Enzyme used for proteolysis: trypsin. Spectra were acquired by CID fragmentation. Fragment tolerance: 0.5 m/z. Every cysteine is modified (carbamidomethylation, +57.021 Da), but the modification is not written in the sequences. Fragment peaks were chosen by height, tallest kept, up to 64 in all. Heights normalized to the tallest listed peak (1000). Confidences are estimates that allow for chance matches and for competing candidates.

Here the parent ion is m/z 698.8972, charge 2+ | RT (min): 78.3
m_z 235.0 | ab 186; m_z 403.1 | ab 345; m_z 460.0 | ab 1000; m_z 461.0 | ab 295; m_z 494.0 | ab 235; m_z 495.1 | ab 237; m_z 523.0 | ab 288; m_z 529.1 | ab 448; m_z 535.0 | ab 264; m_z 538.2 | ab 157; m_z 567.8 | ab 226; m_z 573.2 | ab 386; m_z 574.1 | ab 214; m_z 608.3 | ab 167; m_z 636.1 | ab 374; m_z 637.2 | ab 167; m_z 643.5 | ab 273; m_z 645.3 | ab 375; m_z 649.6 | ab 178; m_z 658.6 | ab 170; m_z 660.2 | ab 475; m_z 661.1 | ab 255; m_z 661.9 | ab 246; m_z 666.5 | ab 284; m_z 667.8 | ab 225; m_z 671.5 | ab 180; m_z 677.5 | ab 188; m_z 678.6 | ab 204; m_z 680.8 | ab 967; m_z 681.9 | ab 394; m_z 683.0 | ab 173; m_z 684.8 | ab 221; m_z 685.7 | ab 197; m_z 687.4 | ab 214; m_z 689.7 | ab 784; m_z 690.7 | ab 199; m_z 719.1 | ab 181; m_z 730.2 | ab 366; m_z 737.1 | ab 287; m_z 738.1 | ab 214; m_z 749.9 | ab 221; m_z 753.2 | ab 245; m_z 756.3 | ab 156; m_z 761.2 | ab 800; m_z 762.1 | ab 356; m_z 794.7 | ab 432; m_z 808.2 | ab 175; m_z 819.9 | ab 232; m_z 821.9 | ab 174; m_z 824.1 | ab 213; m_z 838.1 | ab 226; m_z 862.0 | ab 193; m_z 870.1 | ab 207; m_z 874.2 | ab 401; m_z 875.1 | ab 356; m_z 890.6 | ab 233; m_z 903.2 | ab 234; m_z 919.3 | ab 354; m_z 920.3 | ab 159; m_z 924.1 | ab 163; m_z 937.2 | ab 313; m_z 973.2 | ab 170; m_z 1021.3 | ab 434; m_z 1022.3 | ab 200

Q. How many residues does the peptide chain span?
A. 12 residues.

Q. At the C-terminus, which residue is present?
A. It is arginine (R).

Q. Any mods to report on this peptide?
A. None.

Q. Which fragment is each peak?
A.
* 403.1 = y3+
* 460.0 = y4+
* 573.2 = y5+
* 660.2 = y6+
* 761.2 = y7+
* 874.2 = y8+
* 1021.3 = y9+
* 567.8 = y10++
* 523.0 = b4+
* 636.1 = b5+
* 737.1 = b6+
* 824.1 = b7+
* 937.2 = b8+
* 919.3 = b8-H2O+
* 235.0 = a2+
* 495.1 = a4+
* 689.7 = prec-H2O++
* 461.0 = y4+ 13C
* 637.2 = b5+ 13C
* 661.1 = y6+ 13C
* 762.1 = y7+ 13C
* 920.3 = b8-H2O+ 13C
* 1022.3 = y9+ 13C

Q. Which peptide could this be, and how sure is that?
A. VYLFLTSLGIDR, 0.99

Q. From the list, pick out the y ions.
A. y3, y4, y5, y6, y7, y8, y9 and y10.

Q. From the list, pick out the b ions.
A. b4, b5, b6, b7 and b8.

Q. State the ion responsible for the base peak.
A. That peak, m/z 460.0, is y4+: the last 4 residues (GIDR), charge 1+.